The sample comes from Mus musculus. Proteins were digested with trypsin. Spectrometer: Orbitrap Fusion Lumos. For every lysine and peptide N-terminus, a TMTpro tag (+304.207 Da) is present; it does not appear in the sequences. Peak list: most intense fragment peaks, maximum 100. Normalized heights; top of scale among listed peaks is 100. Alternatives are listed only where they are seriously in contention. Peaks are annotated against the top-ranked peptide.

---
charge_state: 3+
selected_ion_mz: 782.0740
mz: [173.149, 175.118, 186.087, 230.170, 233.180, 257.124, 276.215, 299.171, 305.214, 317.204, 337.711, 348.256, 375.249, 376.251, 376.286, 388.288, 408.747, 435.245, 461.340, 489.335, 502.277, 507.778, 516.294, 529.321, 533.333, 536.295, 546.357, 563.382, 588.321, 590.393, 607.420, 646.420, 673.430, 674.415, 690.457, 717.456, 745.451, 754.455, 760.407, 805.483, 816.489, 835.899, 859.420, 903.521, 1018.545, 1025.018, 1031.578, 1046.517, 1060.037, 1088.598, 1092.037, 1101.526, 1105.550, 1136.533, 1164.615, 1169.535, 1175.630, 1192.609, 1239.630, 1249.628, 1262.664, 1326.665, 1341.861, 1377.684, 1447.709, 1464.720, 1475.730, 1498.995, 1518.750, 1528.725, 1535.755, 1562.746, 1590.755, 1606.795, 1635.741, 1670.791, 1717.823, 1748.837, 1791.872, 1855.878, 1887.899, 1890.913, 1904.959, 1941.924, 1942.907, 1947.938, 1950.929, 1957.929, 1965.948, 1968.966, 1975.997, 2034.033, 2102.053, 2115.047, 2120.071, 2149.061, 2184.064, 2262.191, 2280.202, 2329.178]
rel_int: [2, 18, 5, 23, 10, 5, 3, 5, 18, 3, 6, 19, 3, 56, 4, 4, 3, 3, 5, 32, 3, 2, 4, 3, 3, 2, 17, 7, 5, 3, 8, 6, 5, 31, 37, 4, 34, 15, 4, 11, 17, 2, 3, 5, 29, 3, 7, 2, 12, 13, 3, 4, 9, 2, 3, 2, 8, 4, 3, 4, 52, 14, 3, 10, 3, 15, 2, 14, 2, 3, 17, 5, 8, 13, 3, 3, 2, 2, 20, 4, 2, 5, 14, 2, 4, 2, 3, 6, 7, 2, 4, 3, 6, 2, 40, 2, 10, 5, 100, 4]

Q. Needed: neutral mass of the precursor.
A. Applying (m/z − 1.00728) × 3 yields 2343.200 Da.

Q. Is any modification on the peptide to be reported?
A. Yes. On the peptide: oxidation on M15.

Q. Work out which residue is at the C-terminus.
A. Arginine, i.e. R.

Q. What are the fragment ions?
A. 175.118 (y1 +R) | 607.420 (y2 +K) | 754.455 (y3 +M[Oxidation]) | 435.245 (y4^2 +D) | 1239.630 (y8) | 1326.665 (y9 +S) | 1528.725 (y11 +SD) | 1670.791 (y13 +AA) | 835.899 (y13^2) | 1855.878 (y15 +GQ) | 1968.966 (y16 +L) | 376.251 (b1 +A) | 489.335 (b2 +L) | 546.357 (b3 +G) | 674.415 (b4 +Q) | 745.451 (b5 +A) | 816.489 (b6 +A) | 903.521 (b7 +S) | 1018.545 (b8 +D) | 1192.609 (b10 +SS) | 1249.628 (b11 +G) | 1475.730 (b13 +PE) | 1590.755 (b14 +D) | 590.393 (y2-NH3) | 690.457 (y3-CH4SO) | 805.483 (y4-CH4SO) | 1031.578 (y6-CH4SO) | 1088.598 (y7-CH4SO) | 1175.630 (y8-CH4SO) | 1262.664 (y9-CH4SO) | 1377.684 (y10-CH4SO) | 1464.720 (y11-CH4SO) | 1535.755 (y12-CH4SO) | 1606.795 (y13-CH4SO) | 1791.872 (y15-CH4SO) | 1904.959 (y16-CH4SO) | 348.256 (a1) | 461.340 (a2) | 646.420 (a4) | 717.456 (a5) | 1164.615 (a10) | 257.124 (internal GQA) | 299.171 (internal LGQ) | 305.214 (cleaved tag)

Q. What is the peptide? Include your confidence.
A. ALGQAASDSSGPEDM[Oxidation]KR (99%)